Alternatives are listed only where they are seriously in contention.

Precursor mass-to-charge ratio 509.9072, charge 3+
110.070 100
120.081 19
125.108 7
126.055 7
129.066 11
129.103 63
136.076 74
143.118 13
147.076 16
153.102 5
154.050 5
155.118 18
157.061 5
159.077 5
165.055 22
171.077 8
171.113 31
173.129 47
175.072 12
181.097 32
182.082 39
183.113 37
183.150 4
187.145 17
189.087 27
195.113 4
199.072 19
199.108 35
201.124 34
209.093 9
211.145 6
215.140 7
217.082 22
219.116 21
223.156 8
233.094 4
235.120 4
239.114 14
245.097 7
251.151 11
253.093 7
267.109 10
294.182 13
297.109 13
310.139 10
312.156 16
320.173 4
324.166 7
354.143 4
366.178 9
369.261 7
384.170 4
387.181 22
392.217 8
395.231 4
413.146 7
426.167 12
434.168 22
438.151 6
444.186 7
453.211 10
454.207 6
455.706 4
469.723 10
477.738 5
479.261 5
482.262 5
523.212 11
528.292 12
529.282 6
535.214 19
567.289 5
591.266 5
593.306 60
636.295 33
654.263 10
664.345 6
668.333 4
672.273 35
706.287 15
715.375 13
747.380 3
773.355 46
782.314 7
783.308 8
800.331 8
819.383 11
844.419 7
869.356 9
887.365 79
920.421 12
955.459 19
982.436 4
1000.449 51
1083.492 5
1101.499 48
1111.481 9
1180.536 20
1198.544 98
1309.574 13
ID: LSEPTLSQHTHDY
Posterior probability: 99%
Next best: none
Precursor mass error: -0.2 ppm | Explained intensity: 59% | Backbone bonds with an ion: 11 of 12 | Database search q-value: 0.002 | Organism: Homo sapiens | Neutral mass: 1526.700 Da
Fragment ions: 110.070 H immonium | 136.076 Y immonium | 171.113 internal PT-CO | 173.129 a(2) | 181.097 internal PT-H2O | 182.082 y(1) | 183.113 b(2)-H2O | 187.145 internal TL-CO | 189.087 internal SE-CO | 199.072 internal SE-H2O | 199.108 internal PT | 201.124 b(2) | 215.140 internal TL | 217.082 internal SE | 239.114 internal HT | 253.093 internal HD | 297.109 y(2) | 312.156 b(3)-H2O | 354.143 internal THD | 434.168 y(3) | 444.186 y(7)^2 | 454.207 internal SQHT | 535.214 y(4) | 591.266 y(10)-NH3^2 | 654.263 y(5)-H2O | 664.345 internal PTLSQH | 672.273 y(5) | 782.314 y(6)-H2O | 783.308 y(6)-NH3 | 800.331 y(6) | 869.356 y(7)-H2O | 887.365 y(7) | 982.436 y(8)-H2O | 1000.449 y(8) | 1083.492 y(9)-H2O | 1101.499 y(9) | 1180.536 y(10)-H2O | 1198.544 y(10) | 1309.574 y(11)-H2O

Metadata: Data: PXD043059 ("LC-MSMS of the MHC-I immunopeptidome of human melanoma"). Species of origin: Homo sapiens. Conditions of this sample: extract: MHC class I immunoprecipitated peptides. No protease digestion was performed before the peptides were measured. These spectra were measured on orbitrap.